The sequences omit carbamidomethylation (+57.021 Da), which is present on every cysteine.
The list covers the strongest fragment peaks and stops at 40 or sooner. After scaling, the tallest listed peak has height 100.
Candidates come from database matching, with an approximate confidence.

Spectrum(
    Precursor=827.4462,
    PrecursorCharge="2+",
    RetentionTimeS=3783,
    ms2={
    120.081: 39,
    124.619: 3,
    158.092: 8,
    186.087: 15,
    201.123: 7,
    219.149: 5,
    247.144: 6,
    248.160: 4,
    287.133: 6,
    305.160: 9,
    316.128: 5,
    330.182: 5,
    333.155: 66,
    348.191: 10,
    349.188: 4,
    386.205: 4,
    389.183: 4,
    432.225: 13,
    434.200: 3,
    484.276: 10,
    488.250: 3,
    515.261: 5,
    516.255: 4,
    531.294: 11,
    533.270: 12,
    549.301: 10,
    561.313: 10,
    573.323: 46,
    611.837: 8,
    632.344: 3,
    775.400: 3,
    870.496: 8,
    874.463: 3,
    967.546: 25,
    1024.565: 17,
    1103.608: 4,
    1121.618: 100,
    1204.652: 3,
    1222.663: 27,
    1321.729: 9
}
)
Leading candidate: NAFVTPGPPSIPEVTK
How sure: 99%
Mods: none | Elemental formula: C76H120N18O23 | Precursor mass error: +0.3 ppm | Intensity explained: 91% | Bond coverage: 9 of 15 | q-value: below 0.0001 | Protein: Titin (Ttn, A2ASS6) | Residues: 28850-28865 | Taxon: Mus musculus | Residues the ladder does not order: N1-A2, P9-I11, P12-V14, T15-K16
Interpreted peaks: y11 = 1121.618, b3 = 333.155, y5 = 573.323, F immonium = 120.081, y12 = 1222.663, y9 = 967.546, y10 = 1024.565, b2 = 186.087, b4 = 432.225, b5 = 533.270, y11^2+ = 561.313, y9^2+ = 484.276, int FVT = 348.191, int PGPPSI = 549.301, a3 = 305.160, y13 = 1321.729, y8 = 870.496, a2 = 158.092, y12^2+ = 611.837, int VT = 201.123, int FV = 247.144, b3-17 = 316.128, int FVT-18 = 330.182, int FV-28 = 219.149, b5-18 = 515.261, y11-18 = 1103.608, int PGPP = 349.188, y2 = 248.160, y12-18 = 1204.652

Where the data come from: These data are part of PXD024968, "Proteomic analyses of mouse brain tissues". The biological material was derived from Mus musculus. The protease used was trypsin. How were the spectra acquired? On Q Exactive HF, using HCD.